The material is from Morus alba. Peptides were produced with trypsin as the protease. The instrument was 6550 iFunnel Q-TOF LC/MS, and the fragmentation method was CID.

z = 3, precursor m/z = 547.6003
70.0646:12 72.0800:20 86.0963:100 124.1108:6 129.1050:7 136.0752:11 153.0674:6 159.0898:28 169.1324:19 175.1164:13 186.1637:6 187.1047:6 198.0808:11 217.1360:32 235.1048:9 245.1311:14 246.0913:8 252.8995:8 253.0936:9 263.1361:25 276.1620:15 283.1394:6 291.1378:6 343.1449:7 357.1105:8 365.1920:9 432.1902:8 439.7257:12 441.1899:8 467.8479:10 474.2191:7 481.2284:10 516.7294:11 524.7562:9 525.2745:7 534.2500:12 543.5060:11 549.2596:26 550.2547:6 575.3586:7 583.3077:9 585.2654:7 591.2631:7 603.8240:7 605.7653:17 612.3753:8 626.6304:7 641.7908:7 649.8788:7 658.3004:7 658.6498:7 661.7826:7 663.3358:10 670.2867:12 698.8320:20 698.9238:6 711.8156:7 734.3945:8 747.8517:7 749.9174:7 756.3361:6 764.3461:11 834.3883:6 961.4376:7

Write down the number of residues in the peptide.
14 residues long.

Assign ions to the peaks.
y(1) +R 175.1164
y(2) +T 276.1620
y(5) +SGE 549.2596
y(8) +PEW 961.4376
y(8)^2 481.2284
y(9)^2 +A 516.7294
y(10)^2 +H 585.2654
y(12)^2 +NL 698.8320
y(13)^2 +M 764.3461
b(2) +IM 245.1311
b(6)-NH3 663.3358
a(2) 217.1360
internal MN 246.0913
internal NLH 365.1920
immonium P 70.0646
immonium L/I 86.0963
immonium W 159.0898

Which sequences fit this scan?
IMNLHAPEWSGETR (high, 99%)

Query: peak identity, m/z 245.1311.
The ion observed at m/z 245.1311 is b(2). It represents the first 2 residues (IM), charge 1+.

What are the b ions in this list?
b2.

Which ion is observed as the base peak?
The peak at m/z 86.0963 is immonium L/I: the immonium ion of leucine or isoleucine.